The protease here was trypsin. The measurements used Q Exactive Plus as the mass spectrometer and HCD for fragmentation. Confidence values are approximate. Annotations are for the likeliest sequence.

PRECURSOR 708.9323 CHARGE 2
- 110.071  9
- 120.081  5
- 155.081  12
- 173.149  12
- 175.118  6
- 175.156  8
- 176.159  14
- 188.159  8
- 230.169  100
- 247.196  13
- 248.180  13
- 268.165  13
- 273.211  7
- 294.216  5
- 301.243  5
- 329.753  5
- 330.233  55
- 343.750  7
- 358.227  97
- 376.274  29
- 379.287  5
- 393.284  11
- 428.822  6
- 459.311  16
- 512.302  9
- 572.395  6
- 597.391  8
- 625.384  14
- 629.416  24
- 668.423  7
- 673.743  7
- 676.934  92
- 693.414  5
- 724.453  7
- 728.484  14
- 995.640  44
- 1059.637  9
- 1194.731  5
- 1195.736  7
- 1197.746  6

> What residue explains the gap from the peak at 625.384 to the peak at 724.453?
Gap of 99.069 observed, consistent with residue mass 99.068 for valine (V).

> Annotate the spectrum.
230.169 intact tag, 358.227 b1, 676.934 p-CH4SO 2+, 330.233 a1, 995.640 y8-CH4SO, 376.274 y1, 629.416 y4-CH4SO, 459.311 y2-CH4SO, 728.484 y5-CH4SO, 625.384 b4, 268.165 internal-PGI, 512.302 b3, 1059.637 y8, 597.391 a4, 724.453 b5, 572.395 y3-CH4SO, 693.414 y4

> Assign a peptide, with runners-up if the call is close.
(+229.16)-QPGIVGLM(+15.99)K(+229.16) (very strong)